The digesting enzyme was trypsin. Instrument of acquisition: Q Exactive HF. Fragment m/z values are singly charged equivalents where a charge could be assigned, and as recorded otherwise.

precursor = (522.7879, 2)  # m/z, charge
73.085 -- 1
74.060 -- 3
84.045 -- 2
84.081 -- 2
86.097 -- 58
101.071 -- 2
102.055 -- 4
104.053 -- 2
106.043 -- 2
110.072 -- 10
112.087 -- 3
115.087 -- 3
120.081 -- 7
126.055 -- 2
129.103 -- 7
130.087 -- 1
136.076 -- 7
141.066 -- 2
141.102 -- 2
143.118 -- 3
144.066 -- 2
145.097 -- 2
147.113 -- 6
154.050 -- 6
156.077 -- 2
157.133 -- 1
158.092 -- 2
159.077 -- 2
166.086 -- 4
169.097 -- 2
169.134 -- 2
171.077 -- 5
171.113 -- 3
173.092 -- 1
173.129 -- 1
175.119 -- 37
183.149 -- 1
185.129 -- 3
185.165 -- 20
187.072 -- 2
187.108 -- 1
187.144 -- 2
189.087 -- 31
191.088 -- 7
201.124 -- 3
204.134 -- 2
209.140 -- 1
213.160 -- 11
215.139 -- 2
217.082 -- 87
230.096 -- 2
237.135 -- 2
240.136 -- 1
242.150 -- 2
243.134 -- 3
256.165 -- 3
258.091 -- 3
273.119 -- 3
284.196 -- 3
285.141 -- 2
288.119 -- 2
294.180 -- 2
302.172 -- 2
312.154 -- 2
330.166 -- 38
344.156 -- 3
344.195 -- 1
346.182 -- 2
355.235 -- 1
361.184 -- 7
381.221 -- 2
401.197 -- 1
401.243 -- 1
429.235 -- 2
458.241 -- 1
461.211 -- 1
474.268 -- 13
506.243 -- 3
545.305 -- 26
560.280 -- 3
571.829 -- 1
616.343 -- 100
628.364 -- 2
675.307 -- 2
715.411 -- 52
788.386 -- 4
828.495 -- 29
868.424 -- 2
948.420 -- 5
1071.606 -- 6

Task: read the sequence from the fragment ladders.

The neutral mass calculated from the precursor m/z 522.7879 and charge 2+ is 1043.561 Da.

Take water plus a proton (19.018) as the start and read the y series from the C-terminus:
y1 175.119: +156.101 = R
y ion 361.184: +186.065 = a gap that fits W, or A + D, or E + G (order open)
y ion 474.268: +113.084 = L/I
y ion 545.305: +71.037 = A
y ion 616.343: +71.038 = A
y ion 715.411: +99.068 = V
y ion 828.495: +113.084 = L/I
Final y -> MH+: 216.07 = a gap that fits D + T, or E + S (order open)

Stepping through the b ions from the N-terminus, beginning from a proton (1.007):
b2 217.082: +216.075 = a gap that fits D + T, or E + S (order open)
b3 330.166: +113.084 = L/I
b4 429.235: +99.069 = V

Partial sequence: [216.075]LVAAL[186.065]R. Each L may be isoleucine.

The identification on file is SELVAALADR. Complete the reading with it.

SE weighs 216.075, for the gap of 216.075.
AD weighs 186.064, for the gap of 186.065.
Peptide mass: 1043.561 Da (calculated).

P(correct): 0.99
Ion assignments:
Imm-E-H2O 84.045
Imm-L/I 86.097
Imm-E 102.055
Imm-R-NH3 112.087
VA-CO internal 143.118
AL-CO internal 157.133
y1-NH3+ 158.092
AD-CO internal 159.077
VA internal 171.113
y1+ 175.119
AL internal 185.129
LV-CO internal 185.165
AD internal 187.072
a2+ 189.087
LV internal 213.160
EL-CO internal 215.139
b2+ 217.082
VAA internal 242.150
EL internal 243.134
AAL internal 256.165
y2-NH3+ 273.119
LVA internal 284.196
a3+ 302.172
b3-H2O+ 312.154
b3+ 330.166
y3-NH3+ 344.156
LVAA internal 355.235
y3+ 361.184
a4+ 401.243
b4+ 429.235
y4+ 474.268
y5+ 545.305
y6+ 616.343
y7+ 715.411
y8+ 828.495